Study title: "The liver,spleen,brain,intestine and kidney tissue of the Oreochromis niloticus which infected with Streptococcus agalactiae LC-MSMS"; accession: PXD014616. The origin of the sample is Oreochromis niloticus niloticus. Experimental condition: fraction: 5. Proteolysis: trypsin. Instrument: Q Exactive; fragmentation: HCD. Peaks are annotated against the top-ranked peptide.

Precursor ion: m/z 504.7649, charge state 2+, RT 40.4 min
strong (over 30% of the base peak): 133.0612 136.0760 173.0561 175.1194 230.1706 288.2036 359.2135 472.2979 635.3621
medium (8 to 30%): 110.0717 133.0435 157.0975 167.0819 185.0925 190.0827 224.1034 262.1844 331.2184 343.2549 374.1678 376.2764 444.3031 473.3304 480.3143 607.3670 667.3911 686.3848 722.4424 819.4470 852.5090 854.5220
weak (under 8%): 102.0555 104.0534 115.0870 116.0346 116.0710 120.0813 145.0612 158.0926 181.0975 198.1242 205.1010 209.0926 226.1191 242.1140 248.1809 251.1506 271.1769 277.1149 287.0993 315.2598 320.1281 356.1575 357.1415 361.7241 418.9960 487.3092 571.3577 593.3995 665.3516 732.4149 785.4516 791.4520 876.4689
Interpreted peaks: 133.0612 [y1 +N], 190.0827 [y2 +G], 277.1149 [y3 +S], 374.1678 [y4 +P], 359.2135 [b1 +(+229.16)-E], 472.2979 [b2 +I], 635.3621 [b3 +Y], 732.4149 [b4 +P], 819.4470 [b5 +S], 876.4689 [b6 +G], 116.0346 [y1-NH3], 173.0561 [y2-NH3], 356.1575 [y4-H2O], 357.1415 [y4-NH3], 331.2184 [a1], 444.3031 [a2], 607.3670 [a3], 791.4520 [a5], 145.0612 [int SG], 157.0975 [int PS-CO], 167.0819 [int PS-H2O], 185.0925 [int PS], 224.1034 [int PSG-H2O], 242.1140 [int PSG], 102.0555 [imm E], 136.0760 [imm Y], 230.1706 [cleaved tag]
Top hit: (+229.16)-EIYPSGN (confidence 99%)
Modified residues: a TMT 6/10/11-plex tag on the N-terminus | Error: +2.6 ppm | Backbone bonds with an ion: 6 of 6 | Precursor neutral mass: 1007.515 Da